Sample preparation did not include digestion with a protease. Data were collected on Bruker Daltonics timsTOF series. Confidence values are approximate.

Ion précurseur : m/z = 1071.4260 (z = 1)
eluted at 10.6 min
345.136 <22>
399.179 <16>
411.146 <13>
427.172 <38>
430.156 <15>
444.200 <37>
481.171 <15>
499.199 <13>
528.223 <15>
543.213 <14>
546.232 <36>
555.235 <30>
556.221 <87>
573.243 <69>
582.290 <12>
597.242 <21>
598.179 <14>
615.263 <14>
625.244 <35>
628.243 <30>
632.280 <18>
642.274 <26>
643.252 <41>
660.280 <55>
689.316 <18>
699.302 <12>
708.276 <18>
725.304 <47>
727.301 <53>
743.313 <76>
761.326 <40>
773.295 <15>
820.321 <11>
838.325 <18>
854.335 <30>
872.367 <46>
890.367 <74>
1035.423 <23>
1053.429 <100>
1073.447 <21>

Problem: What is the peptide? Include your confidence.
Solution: QSEVESTEY
Posterior probability: 90%
Close rivals: n/a

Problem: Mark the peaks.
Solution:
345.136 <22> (b3)
399.179 <16> (?)
411.146 <13> (?)
427.172 <38> (b4-NH3)
430.156 <15> (?)
444.200 <37> (b4)
481.171 <15> (?)
499.199 <13> (y4)
528.223 <15> (?)
543.213 <14> (?)
546.232 <36> (?)
555.235 <30> (b5-H2O)
556.221 <87> (b5-NH3)
573.243 <69> (b5)
582.290 <12> (?)
597.242 <21> (?)
598.179 <14> (?)
615.263 <14> (?)
625.244 <35> (?)
628.243 <30> (y5)
632.280 <18> (a6)
642.274 <26> (b6-H2O)
643.252 <41> (b6-NH3)
660.280 <55> (b6)
689.316 <18> (?)
699.302 <12> (?)
708.276 <18> (?)
725.304 <47> (?)
727.301 <53> (y6)
743.313 <76> (b7-H2O)
761.326 <40> (b7)
773.295 <15> (?)
820.321 <11> (?)
838.325 <18> (y7-H2O)
854.335 <30> (?)
872.367 <46> (b8-H2O)
890.367 <74> (b8)
1035.423 <23> (?)
1053.429 <100> (p-H2O)
1073.447 <21> (?)

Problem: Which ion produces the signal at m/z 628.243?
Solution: m/z 628.243 = y5; the last 5 residues (ESTEY), charge 1+.